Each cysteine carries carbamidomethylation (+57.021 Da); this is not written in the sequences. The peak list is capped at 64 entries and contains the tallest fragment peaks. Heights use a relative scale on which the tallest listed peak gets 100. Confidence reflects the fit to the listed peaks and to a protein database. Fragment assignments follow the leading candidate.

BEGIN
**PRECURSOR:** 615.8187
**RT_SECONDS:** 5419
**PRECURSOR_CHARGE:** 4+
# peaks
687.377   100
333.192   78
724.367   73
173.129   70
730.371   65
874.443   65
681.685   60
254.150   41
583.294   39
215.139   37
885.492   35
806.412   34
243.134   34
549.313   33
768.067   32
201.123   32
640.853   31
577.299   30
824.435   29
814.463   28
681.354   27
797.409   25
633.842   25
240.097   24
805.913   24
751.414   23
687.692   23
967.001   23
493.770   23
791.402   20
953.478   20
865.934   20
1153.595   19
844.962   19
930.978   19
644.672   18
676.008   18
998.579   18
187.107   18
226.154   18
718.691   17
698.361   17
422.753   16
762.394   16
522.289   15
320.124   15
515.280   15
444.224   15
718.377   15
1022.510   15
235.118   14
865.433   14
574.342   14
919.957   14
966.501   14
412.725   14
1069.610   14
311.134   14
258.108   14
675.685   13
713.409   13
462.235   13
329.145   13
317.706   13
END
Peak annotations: 333.192 is y2, 462.235 is y3, 687.377 is y5, 824.435 is y6, 412.725 is y6++, 953.478 is y7, 1153.595 is y9, 577.299 is y9++, 633.842 is y10++, 698.361 is y11++, 805.913 is y13++, 874.443 is y14++, 583.294 is y14+++, 930.978 is y15++, 966.501 is y16++, 644.672 is y16+++, 730.371 is y18+++, 768.067 is y19+++, 444.224 is y3-H2O, 797.409 is y13-NH3++, 865.433 is y14-H2O++, 865.934 is y14-NH3++, 254.150 is b3-H2O, 173.129 is internal SL-CO, 201.123 is internal SL, 215.139 is internal LE-CO, 226.154 is internal PK, 235.118 is internal HP, 240.097 is internal EQ-H2O, 243.134 is internal LE, 258.108 is internal EQ, 311.134 is internal EQA-H2O, 329.145 is internal EQA, 806.412 is y13++ isotope, 967.001 is y16++ isotope
Leading candidate: ASLEQAIHNTEISLEHPKEWK (0.99)
Formula: C109H170N30O35 | Precursor error: +0.5 ppm | Share of listed intensity explained: 62% | Protein match: Arginine--tRNA ligase, cytoplasmic (NEMVEDRAFT_v1g229489, A7S644) | Order taken from the database: A1-S2, E4-Q5, N9-T10, S13-L14, P17-K18, W20-K21
Further peaks fit a co-eluting peptide: SVKPHILSVFGDIALATGPHFKK, 4+, precursor 616.35. Ions: 187.107 is b2, 549.313 is b5, 713.409 is y6, 885.492 is y8, 998.579 is y9, 1069.610 is y10

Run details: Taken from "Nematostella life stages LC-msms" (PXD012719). The origin of the sample is Nematostella vectensis. The proteins underwent trypsin digestion. Acquisition: HCD on Q Exactive.